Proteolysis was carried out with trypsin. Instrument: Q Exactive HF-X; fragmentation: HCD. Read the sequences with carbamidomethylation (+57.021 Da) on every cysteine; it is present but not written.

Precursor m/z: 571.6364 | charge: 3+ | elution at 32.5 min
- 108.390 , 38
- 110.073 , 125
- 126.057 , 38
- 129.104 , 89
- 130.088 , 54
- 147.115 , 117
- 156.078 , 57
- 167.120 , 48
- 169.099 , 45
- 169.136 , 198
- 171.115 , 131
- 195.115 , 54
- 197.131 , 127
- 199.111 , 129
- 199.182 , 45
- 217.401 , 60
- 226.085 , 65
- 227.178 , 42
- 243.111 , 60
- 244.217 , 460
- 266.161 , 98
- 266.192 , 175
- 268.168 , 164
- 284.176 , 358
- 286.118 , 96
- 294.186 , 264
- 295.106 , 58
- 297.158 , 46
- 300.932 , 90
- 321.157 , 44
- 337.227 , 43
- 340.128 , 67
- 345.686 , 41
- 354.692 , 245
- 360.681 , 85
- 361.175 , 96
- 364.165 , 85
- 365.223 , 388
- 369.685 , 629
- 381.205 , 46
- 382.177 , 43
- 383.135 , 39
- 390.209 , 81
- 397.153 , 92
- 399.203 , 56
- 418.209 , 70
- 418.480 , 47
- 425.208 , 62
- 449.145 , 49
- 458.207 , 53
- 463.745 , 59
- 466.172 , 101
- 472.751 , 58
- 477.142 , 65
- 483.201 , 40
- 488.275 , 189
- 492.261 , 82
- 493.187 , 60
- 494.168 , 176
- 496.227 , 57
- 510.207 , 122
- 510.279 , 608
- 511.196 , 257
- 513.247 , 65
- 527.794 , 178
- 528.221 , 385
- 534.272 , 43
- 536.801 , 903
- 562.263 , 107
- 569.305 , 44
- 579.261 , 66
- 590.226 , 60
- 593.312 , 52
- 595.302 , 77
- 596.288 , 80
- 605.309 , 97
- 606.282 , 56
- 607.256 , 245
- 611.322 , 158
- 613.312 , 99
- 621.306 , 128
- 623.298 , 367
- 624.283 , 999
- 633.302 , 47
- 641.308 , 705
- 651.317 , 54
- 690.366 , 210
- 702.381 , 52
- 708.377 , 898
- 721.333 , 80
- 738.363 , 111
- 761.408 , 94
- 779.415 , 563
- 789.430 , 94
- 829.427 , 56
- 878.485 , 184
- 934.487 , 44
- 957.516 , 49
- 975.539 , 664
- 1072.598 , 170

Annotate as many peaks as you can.
| m/z | ion |
|---|---|
| 147.115 | y1 +K |
| 284.176 | y2 +H |
| 510.279 | y4 +PE |
| 611.322 | y5 +T |
| 708.377 | y6 +P |
| 354.692 | y6 2+ |
| 779.415 | y7 +A |
| 390.209 | y7 2+ |
| 878.485 | y8 +V |
| 975.539 | y9 +P |
| 488.275 | y9 2+ |
| 1072.598 | y10 +P |
| 536.801 | y10 2+ |
| 243.111 | b2 +QN |
| 528.221 | b5 +NGN |
| 641.308 | b6 +I |
| 738.363 | b7 +P |
| 934.487 | b9 +PV |
| 129.104 | y1-H2O |
| 130.088 | y1-NH3 |
| 492.261 | y4-H2O |
| 593.312 | y5-H2O |
| 297.158 | y5-H2O 2+ |
| 690.366 | y6-H2O |
| 345.686 | y6-H2O 2+ |
| 761.408 | y7-H2O |
| 381.205 | y7-H2O 2+ |
| 527.794 | y10-H2O 2+ |
| 226.085 | b2-NH3 |
| 340.128 | b3-NH3 |
| 397.153 | b4-NH3 |
| 510.207 | b5-H2O |
| 511.196 | b5-NH3 |
| 623.298 | b6-H2O |
| 624.283 | b6-NH3 |
| 721.333 | b7-NH3 |
| 613.312 | a6 |
| 167.120 | internal-PP-CO |
| 169.099 | internal-AP |
| 169.136 | internal-PV-CO |
| 171.115 | internal-VA |
| 195.115 | internal-PP |
| 197.131 | internal-PV |
| 199.111 | internal-PT |
| 268.168 | internal-PVA |
| 286.118 | internal-NNG |
| 294.186 | internal-PPV |
| 364.165 | internal-PEH |
| 365.223 | internal-PPVA |
| 399.203 | internal-NGNI |
| 425.208 | internal-PTPE |
| 110.073 | imm H |

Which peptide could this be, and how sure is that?
1) QNNGNIPPVAPTPEHK: almost certain

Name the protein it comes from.
Stress response regulator gls24 homolog (CKN69_00100, A0A7Z8G6Y4, Carnobacterium divergens), residues 9 to 24.